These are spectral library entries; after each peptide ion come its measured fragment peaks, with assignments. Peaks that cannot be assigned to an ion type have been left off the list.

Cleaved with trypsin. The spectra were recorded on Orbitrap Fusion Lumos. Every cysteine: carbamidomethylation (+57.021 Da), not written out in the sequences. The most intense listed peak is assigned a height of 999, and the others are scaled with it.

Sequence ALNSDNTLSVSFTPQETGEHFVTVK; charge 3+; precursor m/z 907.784
<pre>
1371.683  999 (y_12)
686.344  425 (y_12²⁺)
157.133  364 (a_2)
1146.569  266 (y_10)
1017.529  220 (y_9)
185.128  212 (b_2)
299.170  211 (b_3)
347.231  196 (y_3)
1472.716  193 (y_13)
246.180  171 (y_2)
916.491  170 (y_8)
730.424  169 (y_6)
1353.660  148 (y_12-H2O)
215.138  147 (y_4-NH3²⁺)
1706.830  123 (y_15)
355.158  122 (internal PQE)
446.296  121 (y_4)
386.201  112 (b_4)
699.297  106 (b_7-NH3)
317.110  100 (internal NSD)
698.299  96 (b_7-H2O)
</pre>
Certainty: firm, 99%

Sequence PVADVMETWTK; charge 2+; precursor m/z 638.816
<pre>
169.134  999 (a_2)
129.102  868 (y_1-H2O)
1080.517  692 (y_9)
197.129  472 (b_2)
147.113  299 (y_1)
795.377  225 (y_6)
159.092  202 (imm(W))
1179.590  195 (y_10)
535.290  181 (y_4)
383.195  169 (b_4)
894.448  151 (y_7)
1009.475  150 (y_8)
248.161  147 (y_2)
130.086  143 (y_1-NH3)
434.241  140 (y_3)
417.213  127 (y_3-NH3)
664.335  123 (y_5)
286.142  115 (internal VAD)
268.166  110 (b_3)
482.261  66 (b_5)
742.363  61 (b_7)
</pre>
Certainty: firm, 99%

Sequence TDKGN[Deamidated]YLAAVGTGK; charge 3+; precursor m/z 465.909
<pre>
680.289  999 (b_6)
362.204  950 (y_4)
129.102  852 (y_1-H2O)
603.346  826 (y_7)
136.076  749 (imm(Y))
461.272  714 (y_5)
204.134  638 (y_2)
147.113  401 (y_1)
793.372  325 (b_7)
305.182  287 (y_3)
344.193  227 (y_4-H2O)
130.086  212 (y_1-NH3)
517.225  207 (b_5)
186.124  152 (y_2-H2O)
464.214  143 (internal KGN[Deamidated]Y)
652.297  141 (a_6)
864.406  133 (b_8)
662.278  116 (b_6-H2O)
443.260  111 (y_5-H2O)
173.092  110 (b_3²⁺)
499.215  103 (b_5-H2O)
336.120  92 (internal GN[Deamidated]Y)
187.108  92 (y_2-NH3)
301.151  85 (internal DKG)
327.163  84 (b_3-H2O)
287.172  82 (y_3-H2O)
775.360  80 (b_7-H2O)
935.449  74 (b_9)
</pre>
Certainty: firm, 98%

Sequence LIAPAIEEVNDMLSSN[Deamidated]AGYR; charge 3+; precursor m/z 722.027
<pre>
755.332  999 (y_7)
868.411  710 (y_8)
175.119  455 (y_1)
199.180  451 (a_2)
466.240  409 (y_4)
227.175  317 (b_2)
668.300  306 (y_6)
282.181  173 (internal IAP)
411.221  166 (internal PAIE)
240.134  164 (internal APA)
540.265  146 (internal PAIEE)
292.129  137 (internal AGY)
581.269  136 (y_5)
1165.621  132 (b_11)
837.471  123 (b_8)
1228.513  116 (y_11)
466.305  116 (b_5)
639.330  114 (internal PAIEEV)
298.213  111 (b_3)
579.383  103 (b_6)
</pre>
Certainty: firm, 99%

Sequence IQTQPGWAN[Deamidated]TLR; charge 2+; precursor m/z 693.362
<pre>
915.468  999 (y_8)
1144.572  411 (y_10)
242.150  335 (b_2)
389.251  122 (y_3)
175.119  110 (y_1)
225.123  103 (b_2-NH3)
818.415  97 (y_7)
575.315  86 (y_5)
230.114  85 (internal QT)
325.187  83 (b_3-H2O)
1043.524  79 (y_9)
212.103  74 (internal QT-H2O)
343.198  72 (b_3)
1026.504  71 (y_9-NH3)
458.237  70 (y_8²⁺)
898.441  68 (y_8-NH3)
187.071  68 (internal AN[Deamidated])
159.076  67 (internal AN[Deamidated]-CO)
217.082  50 (internal N[Deamidated]T)
504.275  48 (y_4)
761.391  46 (y_6)
215.139  45 (internal TL)
159.091  36 (imm(W))
513.262  35 (y_9-H2O²⁺)
340.161  33 (internal QTQ-H2O)
197.128  27 (internal TL-H2O)
358.172  27 (internal QTQ)
527.223  27 (internal PGWAN[Deamidated])
1255.598  26 (y_11-NH3)
226.119  25 (internal QP)
453.247  23 (b_4-H2O)
214.155  23 (a_2)
1025.507  21 (y_9-H2O)
199.071  21 (internal N[Deamidated]T-H2O)
1127.555  20 (y_10-NH3)
897.459  19 (y_8-H2O)
412.199  18 (internal PGWA)
288.203  18 (y_2)
</pre>
Certainty: firm, 99%